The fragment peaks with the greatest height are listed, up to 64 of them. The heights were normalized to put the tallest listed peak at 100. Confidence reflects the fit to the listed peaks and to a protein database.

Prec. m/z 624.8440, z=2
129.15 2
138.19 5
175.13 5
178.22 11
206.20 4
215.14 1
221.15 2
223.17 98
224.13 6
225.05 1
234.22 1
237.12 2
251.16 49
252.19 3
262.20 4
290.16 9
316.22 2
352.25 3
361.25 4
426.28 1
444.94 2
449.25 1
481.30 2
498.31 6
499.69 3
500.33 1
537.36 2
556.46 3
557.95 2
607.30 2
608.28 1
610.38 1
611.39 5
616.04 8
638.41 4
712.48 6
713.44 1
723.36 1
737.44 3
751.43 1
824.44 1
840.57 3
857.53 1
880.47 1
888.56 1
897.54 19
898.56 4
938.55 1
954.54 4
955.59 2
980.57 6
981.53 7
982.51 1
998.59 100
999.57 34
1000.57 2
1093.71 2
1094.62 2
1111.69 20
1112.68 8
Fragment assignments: 998.59 -> y(9), 223.17 -> a(2), 251.16 -> b(2), 999.57 -> y(9) isotope, 1111.69 -> y(10), 897.54 -> y(8), 1112.68 -> y(10) isotope, 616.04 -> parent-H2O++, 981.53 -> y(9)-NH3, 712.48 -> y(6), 498.31 -> y(4), 980.57 -> y(9)-H2O, 175.13 -> y(1), 611.39 -> y(5), 898.56 -> y(8) isotope, 262.20 -> y(2), 638.41 -> b(6), 361.25 -> y(3), 840.57 -> y(7), 556.46 -> y(10)++, 352.25 -> b(3), 481.30 -> y(4)-NH3, 537.36 -> b(5), 982.51 -> y(9)-NH3 isotope, 713.44 -> y(6) isotope, 751.43 -> b(7), 888.56 -> b(8)
What it could be: {"HITGQTLHVSR": "99%"}
Chemical formula: C53H89N19O16 | Share of listed intensity explained: 83% | Bond coverage: 10 of 10 | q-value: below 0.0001 | From protein: Short chain dehydrogenase (MSMEG_3619, A0QYD4) | Position in protein: 207-217 | Observed mass: 1247.673 Da

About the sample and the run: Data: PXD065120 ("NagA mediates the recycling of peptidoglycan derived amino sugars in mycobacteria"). The material is from Mycolicibacterium smegmatis. Peptides were generated by digestion with trypsin. MS/MS acquired on Orbitrap Fusion. Expect fragment mass errors of up to 0.5 m/z.